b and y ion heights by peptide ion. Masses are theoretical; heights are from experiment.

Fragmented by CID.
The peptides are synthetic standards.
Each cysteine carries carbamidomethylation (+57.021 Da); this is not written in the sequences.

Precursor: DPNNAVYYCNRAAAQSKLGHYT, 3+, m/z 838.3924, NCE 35
239.108 (1)(y4 2+) 283.129 (12)(y2) 327.130 (14)(b3)
403.214 (1)(y7 2+) 420.188 (8)(y3) 441.173 (32)(b4)
467.243 (18)(y8 2+) 477.209 (18)(y4) 502.762 (5)(y9 2+)
512.210 (124)(b5) 538.280 (6)(y10 2+) 573.799 (5)(y11 2+)
590.293 (17)(y5) 611.278 (117)(b6) 651.849 (8)(y12 2+)
684.294 (13)(b11 2+) 708.871 (35)(y13 2+) 718.388 (22)(y6)
719.812 (19)(b12 2+) 755.331 (40)(b13 2+) 774.342 (50)(b7)
788.886 (153)(y14 2+) 790.849 (35)(b14 2+) 805.420 (54)(y7)
854.878 (12)(b15 2+) 870.418 (275)(y15 2+) 898.394 (10)(b16 2+)
933.479 (29)(y8) 937.405 (22)(b8) 951.949 (999)(y16 2+)
962.442 (10)(b17 2+) 1001.484 (714)(y17 2+) 1004.516 (57)(y9)
1018.984 (21)(b18 2+) 1037.002 (318)(y18 2+) 1047.495 (14)(b19 2+)
1075.553 (25)(y10) 1094.024 (245)(y19 2+) 1097.436 (11)(b9)
1116.024 (68)(b20 2+) 1146.590 (13)(y11) 1151.045 (90)(y20 2+)
1197.556 (4)(b21 2+) 1199.572 (1)(y21 2+) 1211.479 (1)(b10)
1302.691 (1)(y12) 1367.580 (2)(b11) 1416.734 (1)(y13)
1438.617 (2)(b12) 1509.654 (4)(b13) 1580.691 (3)(b14)
1708.750 (1)(b15) 1902.892 (1)(y16)

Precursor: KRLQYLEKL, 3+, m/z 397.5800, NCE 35
132.102 (278)(y1) 143.105 (8)(b2 2+) 195.123 (18)(y3 2+)
199.647 (77)(b3 2+) 251.665 (137)(y4 2+) 260.197 (210)(y2)
263.677 (22)(b4 2+) 285.203 (24)(b2) 333.197 (141)(y5 2+)
345.208 (85)(b5 2+) 389.239 (499)(y3) 397.226 (14)(y6 2+)
398.287 (16)(b3) 401.750 (33)(b6 2+) 453.768 (122)(y7 2+)
466.272 (225)(b7 2+) 502.324 (604)(y4) 526.346 (71)(b4)
531.819 (999)(y8 2+) 665.387 (455)(y5) 689.409 (26)(b5)
793.445 (13)(y6) 802.493 (57)(b6) 906.529 (5)(y7)
931.536 (148)(b7)

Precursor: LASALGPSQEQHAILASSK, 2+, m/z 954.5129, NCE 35
321.177 (107)(y3) 343.198 (23)(b4) 392.214 (151)(y4)
456.282 (69)(b5) 505.298 (333)(y5) 513.303 (25)(b6)
542.293 (16)(y10 2+) 606.323 (72)(y11 2+) 610.307 (14)(b12 2+)
610.356 (14)(b7) 618.382 (183)(y6) 645.826 (52)(b13 2+)
649.839 (47)(y12 2+) 689.419 (229)(y7) 697.388 (307)(b8)
698.365 (288)(y13 2+) 702.367 (26)(b14 2+) 726.876 (831)(y14 2+)
783.418 (529)(y15 2+) 794.428 (78)(b16 2+) 818.936 (210)(y16 2+)
825.446 (28)(b9) 826.478 (209)(y8) 837.944 (52)(b17 2+)
862.452 (473)(y17 2+) 881.460 (26)(b18 2+) 897.971 (80)(y18 2+)
1082.548 (31)(b11) 1083.579 (172)(y10) 1211.638 (193)(y11)
1219.607 (216)(b12) 1290.644 (236)(b13) 1298.670 (60)(y12)
1395.723 (807)(y13) 1403.728 (566)(b14) 1452.744 (999)(y14)
1516.812 (309)(b15) 1565.828 (88)(y15) 1587.849 (362)(b16)
1636.865 (25)(y16) 1674.881 (67)(b17) 1761.913 (34)(b18)

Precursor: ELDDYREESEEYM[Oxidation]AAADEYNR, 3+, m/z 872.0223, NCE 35
289.162 (30)(y2) 291.138 (2)(y4 2+) 358.161 (23)(b3)
384.170 (24)(y6 2+) 452.225 (116)(y3) 455.207 (35)(y8 2+)
461.201 (9)(b7 2+) 473.188 (27)(b4) 525.722 (13)(b8 2+)
528.724 (42)(y9 2+) 569.238 (43)(b9 2+) 581.268 (103)(y4)
610.256 (86)(y10 2+) 636.251 (39)(b5) 674.777 (63)(y11 2+)
696.295 (379)(y5) 698.281 (89)(b11 2+) 739.299 (91)(y12 2+)
767.332 (461)(y6) 782.815 (104)(y13 2+) 792.352 (63)(b6)
838.369 (307)(y7) 847.336 (55)(y14 2+) 853.330 (999)(b13 2+)
888.849 (109)(b14 2+) 909.406 (203)(y8) 921.395 (47)(b7)
924.367 (343)(b15 2+) 959.886 (245)(b16 2+) 989.908 (36)(y16 2+)
1017.399 (102)(b17 2+) 1050.438 (44)(b8) 1056.442 (93)(y9)
1081.921 (213)(b18 2+) 1128.953 (73)(y18 2+) 1137.469 (41)(b9)
1163.452 (74)(b19 2+) 1186.466 (100)(y19 2+) 1219.505 (52)(y10)
1220.474 (76)(b20 2+) 1243.008 (18)(y20 2+) 1266.512 (82)(b10)
1348.547 (24)(y11) 1395.555 (57)(b11) 1558.618 (24)(b12)
1564.622 (2)(y13) 1705.653 (3)(b13) 1847.728 (3)(b15)

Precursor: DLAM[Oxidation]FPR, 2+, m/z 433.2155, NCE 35
175.119 (89)(y1) 229.118 (326)(b2) 272.172 (210)(y2)
283.641 (33)(y4 2+) 300.155 (137)(b3) 319.160 (250)(y5 2+)
375.702 (76)(y6 2+) 419.240 (558)(y3) 447.191 (156)(b4)
566.276 (448)(y4) 594.259 (94)(b5) 637.313 (999)(y5)
691.312 (34)(b6) 750.397 (7)(y6)

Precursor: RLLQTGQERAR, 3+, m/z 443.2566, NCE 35
175.119 (330)(y1) 192.142 (11)(b3 2+) 201.632 (285)(y3 2+)
246.156 (138)(y2) 256.171 (45)(b4 2+) 266.154 (43)(y4 2+)
270.192 (97)(b2) 306.695 (68)(b5 2+) 330.183 (69)(y5 2+)
335.206 (47)(b6 2+) 358.694 (170)(y6 2+) 383.277 (400)(b3)
399.235 (63)(b7 2+) 402.257 (129)(y3) 409.217 (325)(y7 2+)
473.247 (102)(y8 2+) 511.335 (350)(b4) 529.789 (427)(y9 2+)
531.300 (110)(y4) 541.807 (378)(b9 2+) 577.325 (344)(b10 2+)
586.331 (999)(y10 2+) 612.383 (199)(b5) 659.358 (34)(y5)
669.404 (88)(b6) 716.380 (26)(y6) 797.463 (26)(b7)
817.427 (16)(y7) 926.505 (77)(b8) 945.486 (2)(y8)

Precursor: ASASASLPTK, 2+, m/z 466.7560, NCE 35
147.113 (23)(y1) 159.076 (241)(b2) 230.114 (70)(b3)
248.160 (32)(y2) 273.168 (5)(y5 2+) 308.687 (8)(y6 2+)
317.146 (253)(b4) 345.213 (645)(y3) 352.203 (179)(y7 2+)
387.721 (763)(y8 2+) 388.183 (763)(b5) 431.237 (138)(y9 2+)
475.215 (63)(b6) 545.329 (999)(y5) 588.299 (204)(b7)
616.366 (710)(y6) 685.352 (53)(b8) 703.398 (846)(y7)
774.436 (855)(y8) 786.399 (52)(b9) 861.468 (40)(y9)

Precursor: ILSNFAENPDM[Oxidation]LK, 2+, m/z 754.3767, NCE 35
227.175 (47)(b2) 260.197 (37)(y2) 314.207 (43)(b3)
367.181 (2)(y6 2+) 407.232 (78)(y3) 428.250 (34)(b4)
431.702 (2)(y7 2+) 467.221 (1)(y8 2+) 522.259 (44)(y4)
540.755 (58)(y9 2+) 575.319 (194)(b5) 597.777 (25)(y10 2+)
619.312 (985)(y5) 641.293 (416)(y11 2+) 646.356 (128)(b6)
697.835 (124)(y12 2+) 733.355 (791)(y6) 775.398 (127)(b7)
862.398 (620)(y7) 889.441 (208)(b8) 933.435 (999)(y8)
986.494 (13)(b9) 1080.503 (273)(y9) 1101.521 (50)(b10)
1194.546 (144)(y10) 1248.557 (61)(b11) 1281.578 (431)(y11)
1361.641 (66)(b12) 1394.662 (9)(y12)

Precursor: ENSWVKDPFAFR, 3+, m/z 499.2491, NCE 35
175.119 (89)(y1) 197.116 (20)(y3 2+) 244.093 (64)(b2)
270.650 (27)(y4 2+) 319.176 (473)(y5 2+) 322.187 (131)(y2)
331.125 (24)(b3) 376.690 (80)(y6 2+) 393.224 (732)(y3)
430.201 (63)(b7 2+) 440.737 (456)(y7 2+) 478.727 (128)(b8 2+)
490.272 (999)(y8 2+) 517.204 (34)(b4) 540.293 (161)(y4)
552.261 (60)(b9 2+) 583.311 (195)(y9 2+) 587.780 (24)(b10 2+)
616.273 (40)(b5) 626.827 (162)(y10 2+) 637.346 (226)(y5)
661.314 (51)(b11 2+) 683.849 (144)(y11 2+) 744.367 (11)(b6)
752.373 (70)(y6) 859.394 (55)(b7) 979.536 (1)(y8)
1165.615 (4)(y9)

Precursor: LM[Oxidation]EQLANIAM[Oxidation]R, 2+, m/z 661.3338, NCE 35
261.127 (185)(b2) 322.154 (135)(y2) 346.181 (1)(y6 2+)
390.169 (118)(b3) 393.191 (584)(y3) 402.723 (7)(y7 2+)
506.276 (264)(y4) 518.228 (205)(b4) 531.274 (28)(y9 2+)
604.792 (126)(y10 2+) 620.318 (847)(y5) 631.312 (368)(b5)
691.356 (999)(y6) 702.349 (267)(b6) 804.440 (492)(y7)
816.392 (111)(b7) 929.476 (316)(b8) 932.498 (279)(y8)
1000.513 (103)(b9) 1061.541 (762)(y9) 1147.549 (93)(b10)
1208.576 (3)(y10)

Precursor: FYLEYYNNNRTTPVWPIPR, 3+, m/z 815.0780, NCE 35
241.658 (3)(y4 2+) 272.172 (16)(y2) 311.139 (92)(b2)
334.698 (6)(y5 2+) 384.232 (2)(y6 2+) 385.256 (5)(y3)
424.223 (49)(b3) 432.758 (163)(y7 2+) 482.309 (187)(y4)
483.282 (47)(y8 2+) 553.266 (63)(b4) 611.856 (23)(y10 2+)
668.388 (173)(y5) 689.315 (80)(b10 2+) 716.329 (76)(b5)
725.899 (72)(y12 2+) 739.839 (76)(b11 2+) 767.456 (61)(y6)
782.921 (212)(y13 2+) 790.362 (328)(b12 2+) 838.889 (15)(b13 2+)
864.452 (999)(y14 2+) 864.509 (999)(y7) 879.392 (76)(b6)
888.423 (82)(b14 2+) 945.984 (594)(y15 2+) 965.557 (55)(y8)
981.463 (132)(b15 2+) 993.435 (12)(b7) 1010.505 (552)(y16 2+)
1029.989 (10)(b16 2+) 1067.047 (932)(y17 2+) 1107.478 (9)(b8)
1135.057 (3)(b18 2+) 1221.521 (7)(b9) 1222.705 (9)(y10)
1377.622 (4)(b10) 1450.791 (1)(y12) 1478.670 (8)(b11)
1564.834 (1)(y13) 1579.718 (82)(b12) 1727.898 (1)(y14)
1775.839 (8)(b14) 1961.918 (1)(b15)

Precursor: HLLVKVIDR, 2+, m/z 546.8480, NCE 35
175.119 (293)(y1) 232.155 (4)(b4 2+) 251.150 (451)(b2)
290.146 (50)(y2) 296.202 (10)(b5 2+) 315.700 (23)(y5 2+)
364.234 (101)(b3) 365.235 (41)(y6 2+) 402.279 (16)(b7 2+)
403.230 (75)(y3) 421.777 (36)(y7 2+) 463.303 (147)(b4)
478.319 (307)(y8 2+) 502.298 (265)(y4) 591.398 (137)(b5)
630.393 (257)(y5) 690.466 (64)(b6) 729.462 (347)(y6)
803.550 (70)(b7) 842.546 (999)(y7) 918.577 (746)(b8)
955.630 (102)(y8)

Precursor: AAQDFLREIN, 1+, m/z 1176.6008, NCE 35
375.187 (5)(y3) 386.167 (7)(b4) 531.289 (17)(y4)
533.235 (39)(b5) 644.373 (57)(y5) 646.320 (51)(b6)
791.441 (999)(y6) 802.421 (248)(b7) 906.468 (77)(y7)
931.463 (568)(b8) 1034.526 (21)(y8) 1044.547 (825)(b9)
1105.564 (20)(y9)